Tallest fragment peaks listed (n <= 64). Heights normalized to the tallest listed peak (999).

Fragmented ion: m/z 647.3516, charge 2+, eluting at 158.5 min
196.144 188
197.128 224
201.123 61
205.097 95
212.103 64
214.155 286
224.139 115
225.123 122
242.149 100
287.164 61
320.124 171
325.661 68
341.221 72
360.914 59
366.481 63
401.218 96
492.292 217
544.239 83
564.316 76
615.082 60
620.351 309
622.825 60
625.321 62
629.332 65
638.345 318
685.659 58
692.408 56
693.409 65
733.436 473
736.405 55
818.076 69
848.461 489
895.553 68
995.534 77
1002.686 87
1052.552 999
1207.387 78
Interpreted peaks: {"492.292": "y4", "620.351": "y5 +Q", "733.436": "y6 +I", "848.461": "y7 +D", "995.534": "y8 +F", "1052.552": "y9 +G", "242.149": "b2 +QL", "224.139": "b2-H2O", "225.123": "b2-NH3", "544.239": "b5-NH3", "214.155": "a2", "638.345": "p-H2O²⁺", "205.097": "internal-GF", "320.124": "internal-GFD"}
Ranked matches:
1) QLGFDIQAFVR (prob. 99%)
Modifications: none | Formula: C60H92N16O16 | Monoisotopic mass: 1292.6877 Da | Error: +0.7 ppm | Backbone bonds with an ion: 6 of 10 | Protein match: Transcriptional regulator, AsnC family (CT1412, Q8KCK3) | Protein positions: 62-72 | Taxon: Chlorobaculum tepidum | Precursor neutral mass: 1292.689 Da | Residues whose order the peaks leave open: Q1-L2, A8-R11

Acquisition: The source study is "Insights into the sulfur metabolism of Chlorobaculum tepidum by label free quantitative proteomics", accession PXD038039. The biological source of the sample is Chlorobaculum tepidum TLS. Experimental condition: material: whole cell lysate; time: 40 hours post incubation. Protein digestion was performed with trypsin. Fragmentation | HCD.